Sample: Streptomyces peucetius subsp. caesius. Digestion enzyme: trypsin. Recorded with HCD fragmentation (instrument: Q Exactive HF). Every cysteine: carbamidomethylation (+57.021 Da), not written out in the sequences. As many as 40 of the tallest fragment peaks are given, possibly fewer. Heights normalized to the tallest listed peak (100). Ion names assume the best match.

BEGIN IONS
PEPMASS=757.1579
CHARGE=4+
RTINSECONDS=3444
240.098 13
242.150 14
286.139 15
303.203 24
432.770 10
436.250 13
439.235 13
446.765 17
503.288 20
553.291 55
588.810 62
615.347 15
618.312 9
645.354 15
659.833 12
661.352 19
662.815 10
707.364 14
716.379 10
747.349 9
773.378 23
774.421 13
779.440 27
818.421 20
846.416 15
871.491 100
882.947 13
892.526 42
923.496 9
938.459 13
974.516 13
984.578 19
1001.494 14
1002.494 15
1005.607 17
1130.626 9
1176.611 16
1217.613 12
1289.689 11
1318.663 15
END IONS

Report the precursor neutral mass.
Applying (m/z − 1.00728) × 4 yields 3024.602 Da.

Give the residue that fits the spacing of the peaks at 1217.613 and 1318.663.
Spacing 101.050 -> threonine (T), residue mass 101.048.

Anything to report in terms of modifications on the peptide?
Negative.

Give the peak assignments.
303.203 y3
503.288 y5
618.312 y6
747.349 y7
846.416 y8
974.516 y9
1217.613 y11
1318.663 y12
659.833 y12^2+
716.379 y13^2+
818.421 y15^2+
882.947 y16^2+
779.440 b7
892.526 b8
446.765 b8^2+
1005.607 b9
707.364 y13-H2O^2+
938.459 y17-NH3^2+
1002.494 y18-NH3^2+
242.150 LQ internal
286.139 EVG internal

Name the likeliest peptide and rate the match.
IKSHIAEILQQEGFITGWKVEDAEVGK
Estimated probability: 99%

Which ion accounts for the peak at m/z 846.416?
Ion: y8. m/z: 846.416. Corresponds to the last 8 residues (VEDAEVGK), charge 1+.

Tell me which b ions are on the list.
b7, b8 and b9.